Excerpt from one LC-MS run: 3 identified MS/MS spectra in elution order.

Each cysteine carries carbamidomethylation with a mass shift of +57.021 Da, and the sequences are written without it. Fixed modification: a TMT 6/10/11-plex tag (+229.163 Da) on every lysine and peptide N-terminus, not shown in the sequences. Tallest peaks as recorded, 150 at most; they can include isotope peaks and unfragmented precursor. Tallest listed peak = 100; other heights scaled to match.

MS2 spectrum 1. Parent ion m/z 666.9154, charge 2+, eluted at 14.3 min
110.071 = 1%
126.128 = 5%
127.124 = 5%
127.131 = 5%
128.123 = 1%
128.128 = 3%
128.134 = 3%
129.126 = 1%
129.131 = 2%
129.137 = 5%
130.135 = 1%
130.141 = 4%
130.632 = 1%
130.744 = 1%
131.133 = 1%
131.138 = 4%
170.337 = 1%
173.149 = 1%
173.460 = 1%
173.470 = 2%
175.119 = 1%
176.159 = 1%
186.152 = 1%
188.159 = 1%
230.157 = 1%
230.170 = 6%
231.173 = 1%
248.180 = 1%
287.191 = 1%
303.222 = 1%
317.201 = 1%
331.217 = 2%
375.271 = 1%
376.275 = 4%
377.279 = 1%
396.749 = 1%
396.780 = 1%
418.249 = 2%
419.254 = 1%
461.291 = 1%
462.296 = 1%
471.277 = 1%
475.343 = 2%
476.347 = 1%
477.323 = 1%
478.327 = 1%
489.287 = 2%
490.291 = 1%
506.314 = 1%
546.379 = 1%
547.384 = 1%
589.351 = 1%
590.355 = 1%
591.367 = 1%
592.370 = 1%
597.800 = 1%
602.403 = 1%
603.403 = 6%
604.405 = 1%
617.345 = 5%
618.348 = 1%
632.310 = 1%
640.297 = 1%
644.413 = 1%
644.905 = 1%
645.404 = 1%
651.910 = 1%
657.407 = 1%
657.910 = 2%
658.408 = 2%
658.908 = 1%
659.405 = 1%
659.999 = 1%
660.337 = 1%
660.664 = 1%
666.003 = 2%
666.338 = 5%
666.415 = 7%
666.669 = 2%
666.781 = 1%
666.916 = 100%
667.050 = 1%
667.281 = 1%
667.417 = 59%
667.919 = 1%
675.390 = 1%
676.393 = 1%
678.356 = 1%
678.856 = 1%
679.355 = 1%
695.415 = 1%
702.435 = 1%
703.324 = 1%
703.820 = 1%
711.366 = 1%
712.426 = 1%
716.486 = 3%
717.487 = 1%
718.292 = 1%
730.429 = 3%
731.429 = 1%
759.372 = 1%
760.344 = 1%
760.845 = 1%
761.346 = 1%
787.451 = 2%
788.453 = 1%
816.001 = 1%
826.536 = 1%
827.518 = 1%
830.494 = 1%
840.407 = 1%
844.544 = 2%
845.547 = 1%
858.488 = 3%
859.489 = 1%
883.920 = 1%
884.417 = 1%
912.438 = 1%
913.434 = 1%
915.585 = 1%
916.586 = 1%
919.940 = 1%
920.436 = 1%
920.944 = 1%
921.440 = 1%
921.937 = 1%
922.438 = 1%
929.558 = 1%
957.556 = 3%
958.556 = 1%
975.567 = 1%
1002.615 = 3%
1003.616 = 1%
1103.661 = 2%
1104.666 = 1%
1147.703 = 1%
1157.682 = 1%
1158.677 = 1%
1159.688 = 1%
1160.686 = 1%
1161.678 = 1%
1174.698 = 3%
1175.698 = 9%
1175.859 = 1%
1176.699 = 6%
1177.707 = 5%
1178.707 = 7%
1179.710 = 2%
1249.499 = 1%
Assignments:
mz,ion
376.275,y_1+
475.343,y_2+
546.379,y_3+
603.403,y_4+
716.486,y_5+
844.544,y_6+
915.585,y_7+
1002.615,y_8+
331.217,b_1+
418.249,b_2+
489.287,b_3+
617.345,b_4+
730.429,b_5+
787.451,b_6+
858.488,b_7+
957.556,b_8+
827.518,y_6-NH3+
471.277,b_3-H2O+
303.222,a_1+
461.291,a_3+
589.351,a_4+
702.435,a_5+
830.494,a_7+
929.558,a_8+
657.910,prec-H2O++
666.916,prec++
230.170,tag ion
126.128,reporter ion
127.124,reporter ion
127.131,reporter ion
128.123,reporter ion
128.128,reporter ion
128.134,reporter ion
129.126,reporter ion
129.131,reporter ion
129.137,reporter ion
130.135,reporter ion
130.141,reporter ion
131.133,reporter ion
131.138,reporter ion
231.173,tag ion isotope
377.279,y_1+ isotope
419.254,b_2+ isotope
462.296,a_3+ isotope
476.347,y_2+ isotope
490.291,b_3+ isotope
547.384,y_3+ isotope
590.355,a_4+ isotope
604.405,y_4+ isotope
618.348,b_4+ isotope
658.408,prec-H2O++ isotope
658.908,prec-H2O++ 2nd isotope
659.405,prec-H2O++ 3rd isotope
667.417,prec++ isotope
667.919,prec++ 2nd isotope
717.487,y_5+ isotope
731.429,b_5+ isotope
788.453,b_6+ isotope
845.547,y_6+ isotope
859.489,b_7+ isotope
916.586,y_7+ isotope
958.556,b_8+ isotope
1003.616,y_8+ isotope
Shortlist:
#1 TSAQIGAVK, almost certain
Mods: only the fixed ones; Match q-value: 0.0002; Precursor neutral mass: 1331.816 Da

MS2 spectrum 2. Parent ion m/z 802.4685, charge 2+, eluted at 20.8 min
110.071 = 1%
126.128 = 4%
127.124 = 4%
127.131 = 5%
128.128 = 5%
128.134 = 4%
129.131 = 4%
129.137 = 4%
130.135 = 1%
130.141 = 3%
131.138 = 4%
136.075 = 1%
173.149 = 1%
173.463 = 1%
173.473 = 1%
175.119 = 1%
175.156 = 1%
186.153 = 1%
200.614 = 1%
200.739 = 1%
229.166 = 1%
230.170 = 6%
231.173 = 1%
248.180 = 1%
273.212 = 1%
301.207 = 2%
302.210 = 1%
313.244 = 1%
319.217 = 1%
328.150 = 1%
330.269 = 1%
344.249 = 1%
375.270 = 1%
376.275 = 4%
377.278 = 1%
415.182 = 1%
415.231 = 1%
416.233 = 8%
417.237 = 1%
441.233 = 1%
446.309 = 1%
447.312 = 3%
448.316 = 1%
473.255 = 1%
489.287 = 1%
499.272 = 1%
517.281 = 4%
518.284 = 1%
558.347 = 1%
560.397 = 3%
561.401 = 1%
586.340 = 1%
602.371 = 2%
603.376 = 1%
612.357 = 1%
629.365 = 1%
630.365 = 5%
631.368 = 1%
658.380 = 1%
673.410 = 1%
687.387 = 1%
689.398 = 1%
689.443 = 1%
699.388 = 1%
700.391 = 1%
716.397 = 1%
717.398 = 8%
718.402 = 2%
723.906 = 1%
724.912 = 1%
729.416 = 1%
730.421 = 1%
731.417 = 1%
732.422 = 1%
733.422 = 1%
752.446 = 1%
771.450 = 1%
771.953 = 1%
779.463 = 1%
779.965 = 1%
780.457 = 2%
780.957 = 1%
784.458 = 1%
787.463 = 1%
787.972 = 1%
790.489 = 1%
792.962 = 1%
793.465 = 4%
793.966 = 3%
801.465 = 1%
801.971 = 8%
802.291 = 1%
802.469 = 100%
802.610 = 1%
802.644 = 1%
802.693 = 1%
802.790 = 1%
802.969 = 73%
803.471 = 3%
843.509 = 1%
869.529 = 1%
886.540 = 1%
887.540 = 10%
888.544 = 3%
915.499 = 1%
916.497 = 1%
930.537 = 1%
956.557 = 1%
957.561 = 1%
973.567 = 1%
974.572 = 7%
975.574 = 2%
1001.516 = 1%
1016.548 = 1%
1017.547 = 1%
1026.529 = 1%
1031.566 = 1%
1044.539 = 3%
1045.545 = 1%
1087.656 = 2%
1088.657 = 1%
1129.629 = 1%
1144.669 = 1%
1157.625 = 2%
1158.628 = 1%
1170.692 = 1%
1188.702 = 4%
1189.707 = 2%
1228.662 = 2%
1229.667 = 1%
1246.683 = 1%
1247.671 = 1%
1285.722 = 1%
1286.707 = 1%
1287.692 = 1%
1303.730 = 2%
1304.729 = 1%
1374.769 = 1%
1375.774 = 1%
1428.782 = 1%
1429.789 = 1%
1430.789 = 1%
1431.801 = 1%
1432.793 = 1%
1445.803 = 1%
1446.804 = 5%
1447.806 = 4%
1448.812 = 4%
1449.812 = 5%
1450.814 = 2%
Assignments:
mz,ion
376.275,y_1+
447.312,y_2+
560.397,y_3+
689.443,y_4+
790.489,y_5+
887.540,y_6+
974.572,y_7+
1087.656,y_8+
1188.702,y_9+
1303.730,y_10+
301.207,b_1+
416.233,b_2+
517.281,b_3+
630.365,b_4+
717.398,b_5+
915.499,b_7+
1044.539,b_8+
1157.625,b_9+
1228.662,b_10+
869.529,y_6-H2O+
956.557,y_7-H2O+
1170.692,y_9-H2O+
586.340,y_9-NH3++
1285.722,y_10-H2O+
1286.707,y_10-NH3+
499.272,b_3-H2O+
612.357,b_4-H2O+
699.388,b_5-H2O+
1026.529,b_8-H2O+
273.212,a_1+
489.287,a_3+
602.371,a_4+
689.398,a_5+
1016.548,a_8+
1129.629,a_9+
793.465,prec-H2O++
802.469,prec++
328.150,internal PTE
415.182,internal SPTE
441.233,internal PTEL
230.170,tag ion
126.128,reporter ion
127.124,reporter ion
127.131,reporter ion
128.128,reporter ion
128.134,reporter ion
129.131,reporter ion
129.137,reporter ion
130.135,reporter ion
130.141,reporter ion
131.138,reporter ion
231.173,tag ion isotope
302.210,b_1+ isotope
377.278,y_1+ isotope
417.237,b_2+ isotope
448.316,y_2+ isotope
518.284,b_3+ isotope
561.401,y_3+ isotope
603.376,a_4+ isotope
631.368,b_4+ isotope
700.391,b_5-H2O+ isotope
718.402,b_5+ isotope
793.966,prec-H2O++ isotope
888.544,y_6+ isotope
916.497,b_7+ isotope
957.561,y_7-H2O+ isotope
975.574,y_7+ isotope
1017.547,a_8+ isotope
1045.545,b_8+ isotope
1088.657,y_8+ isotope
1158.628,b_9+ isotope
1189.707,y_9+ isotope
1229.667,b_10+ isotope
1304.729,y_10+ isotope
Shortlist:
#1 ADTLSPTELAK, almost certain
Mods: only the fixed ones; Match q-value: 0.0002; Precursor neutral mass: 1602.922 Da

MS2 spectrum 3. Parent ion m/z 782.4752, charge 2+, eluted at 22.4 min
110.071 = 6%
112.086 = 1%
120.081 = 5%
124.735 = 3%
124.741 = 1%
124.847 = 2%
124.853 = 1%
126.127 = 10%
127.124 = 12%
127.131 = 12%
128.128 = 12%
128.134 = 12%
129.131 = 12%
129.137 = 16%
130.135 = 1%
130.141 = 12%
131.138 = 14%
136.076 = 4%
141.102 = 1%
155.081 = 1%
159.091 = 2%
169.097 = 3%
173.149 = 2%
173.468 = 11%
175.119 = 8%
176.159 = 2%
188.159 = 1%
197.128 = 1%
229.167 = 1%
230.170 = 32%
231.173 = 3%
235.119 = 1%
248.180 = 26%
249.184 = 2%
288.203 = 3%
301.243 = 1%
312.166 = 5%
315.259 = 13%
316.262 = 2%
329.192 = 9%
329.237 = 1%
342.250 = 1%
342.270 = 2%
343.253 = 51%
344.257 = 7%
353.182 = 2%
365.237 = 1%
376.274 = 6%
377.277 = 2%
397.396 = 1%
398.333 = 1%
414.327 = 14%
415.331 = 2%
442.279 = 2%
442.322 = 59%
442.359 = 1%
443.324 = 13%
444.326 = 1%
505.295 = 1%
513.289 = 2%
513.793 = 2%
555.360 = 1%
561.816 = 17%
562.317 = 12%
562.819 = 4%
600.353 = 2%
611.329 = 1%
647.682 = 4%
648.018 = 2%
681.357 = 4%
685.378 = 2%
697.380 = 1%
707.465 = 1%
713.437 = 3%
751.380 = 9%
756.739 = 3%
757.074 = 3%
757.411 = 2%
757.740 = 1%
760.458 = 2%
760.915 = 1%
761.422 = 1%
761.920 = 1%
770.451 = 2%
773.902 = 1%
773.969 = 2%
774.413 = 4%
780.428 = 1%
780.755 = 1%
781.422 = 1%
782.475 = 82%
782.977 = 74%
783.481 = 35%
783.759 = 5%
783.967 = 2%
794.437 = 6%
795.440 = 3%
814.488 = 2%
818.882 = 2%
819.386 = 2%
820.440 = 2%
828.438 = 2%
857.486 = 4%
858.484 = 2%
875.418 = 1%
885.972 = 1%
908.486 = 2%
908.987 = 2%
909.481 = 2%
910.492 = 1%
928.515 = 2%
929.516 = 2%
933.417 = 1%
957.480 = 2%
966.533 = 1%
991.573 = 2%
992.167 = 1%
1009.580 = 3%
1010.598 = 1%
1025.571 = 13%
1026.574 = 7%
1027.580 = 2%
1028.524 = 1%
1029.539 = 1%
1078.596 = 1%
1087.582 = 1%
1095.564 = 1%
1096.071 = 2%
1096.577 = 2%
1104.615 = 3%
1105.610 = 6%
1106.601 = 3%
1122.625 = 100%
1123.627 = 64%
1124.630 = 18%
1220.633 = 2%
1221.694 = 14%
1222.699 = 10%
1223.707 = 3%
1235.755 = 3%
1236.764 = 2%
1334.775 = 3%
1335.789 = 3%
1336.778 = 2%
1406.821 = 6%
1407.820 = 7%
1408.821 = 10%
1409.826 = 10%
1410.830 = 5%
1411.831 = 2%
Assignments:
mz,ion
175.119,y_1+
329.192,y_3+
442.279,y_4+
555.360,y_5+
770.451,y_8+
857.486,y_9+
928.515,y_10+
1025.571,y_11+
513.289,y_11++
1122.625,y_12+
561.816,y_12++
1221.694,y_13+
343.253,b_1+
442.322,b_2+
707.465,b_5+
1009.580,b_9+
1235.755,b_11+
312.166,y_3-NH3+
1104.615,y_12-H2O+
991.573,b_9-H2O+
315.259,a_1+
414.327,a_2+
782.475,prec++
141.102,internal PA-CO
155.081,internal PG
169.097,internal PA
197.128,internal VP
353.182,internal PPAS
112.086,immonium R-NH3
230.170,tag ion
126.127,reporter ion
127.124,reporter ion
127.131,reporter ion
128.128,reporter ion
128.134,reporter ion
129.131,reporter ion
129.137,reporter ion
130.135,reporter ion
130.141,reporter ion
131.138,reporter ion
231.173,tag ion isotope
316.262,a_1+ isotope
344.257,b_1+ isotope
415.331,a_2+ isotope
443.324,b_2+ isotope
444.326,b_2+ 2nd isotope
513.793,y_11++ isotope
562.317,y_12++ isotope
562.819,y_12++ 2nd isotope
782.977,prec++ isotope
783.481,prec++ 2nd isotope
858.484,y_9+ isotope
929.516,y_10+ isotope
1026.574,y_11+ isotope
1027.580,y_11+ 2nd isotope
1123.627,y_12+ isotope
1124.630,y_12+ 2nd isotope
1222.699,y_13+ isotope
1223.707,y_13+ 2nd isotope
1236.764,b_11+ isotope
Shortlist:
#1 LVPPASGGTIIPGR, almost certain
Mods: only the fixed ones; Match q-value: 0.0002; Precursor neutral mass: 1562.936 Da

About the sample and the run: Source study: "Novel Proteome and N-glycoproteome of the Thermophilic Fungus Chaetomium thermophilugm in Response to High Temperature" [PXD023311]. Sample: Thermochaetoides thermophila. Conditions of this sample: strain: CGMCC 3.17990; material: mycelium; medium: CCM medium; time: 3 days growth; temperature: 30, 50 and 55 °C mixed in one TMT set; fraction: 15. The enzyme used for digestion was trypsin. MS2 spectra: HCD, acquired on Q Exactive Plus.